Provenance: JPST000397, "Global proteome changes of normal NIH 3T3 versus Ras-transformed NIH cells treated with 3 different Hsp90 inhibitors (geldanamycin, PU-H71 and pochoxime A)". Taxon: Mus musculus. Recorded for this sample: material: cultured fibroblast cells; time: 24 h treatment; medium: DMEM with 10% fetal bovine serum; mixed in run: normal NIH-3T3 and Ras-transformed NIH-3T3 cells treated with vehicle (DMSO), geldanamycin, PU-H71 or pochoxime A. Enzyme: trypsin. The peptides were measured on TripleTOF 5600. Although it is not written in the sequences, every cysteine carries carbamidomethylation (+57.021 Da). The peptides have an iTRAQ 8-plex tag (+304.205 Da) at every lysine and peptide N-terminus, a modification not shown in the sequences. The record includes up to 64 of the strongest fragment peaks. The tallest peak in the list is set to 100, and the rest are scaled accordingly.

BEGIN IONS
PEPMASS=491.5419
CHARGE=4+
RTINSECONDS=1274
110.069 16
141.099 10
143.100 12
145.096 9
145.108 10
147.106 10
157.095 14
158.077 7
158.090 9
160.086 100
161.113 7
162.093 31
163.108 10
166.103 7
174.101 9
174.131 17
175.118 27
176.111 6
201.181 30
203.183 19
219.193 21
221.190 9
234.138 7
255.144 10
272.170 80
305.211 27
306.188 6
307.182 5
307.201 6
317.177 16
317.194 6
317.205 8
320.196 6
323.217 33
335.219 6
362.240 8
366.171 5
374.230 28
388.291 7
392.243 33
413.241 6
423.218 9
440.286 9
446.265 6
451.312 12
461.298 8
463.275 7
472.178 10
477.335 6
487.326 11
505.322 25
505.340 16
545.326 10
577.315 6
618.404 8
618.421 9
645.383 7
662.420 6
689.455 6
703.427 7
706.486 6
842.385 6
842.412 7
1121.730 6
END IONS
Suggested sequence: SILAKPSSSPDPR
Reliability: 0.99
Runners-up: none
Elemental formula: C72[13C]14H147N23[15N]2O26 | Precursor mass error: +1.3 ppm | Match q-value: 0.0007 | Source protein: Death-inducer obliterator 1 (Dido1, Q8C9B9) | Protein positions: 1008-1020 | Observed mass: 1962.138 Da
Peak annotations: y1 = 175.12 | y2 = 272.17 | y8 = 842.41 | b1 = 392.24 | b2 = 505.32 | b3 = 618.42 | b4 = 689.46 | b5 = 1121.73 | y1-NH3 = 158.09 | y2-NH3 = 255.14 | b2-H2O = 487.33 | a2 = 477.34 | intact tag = 305.21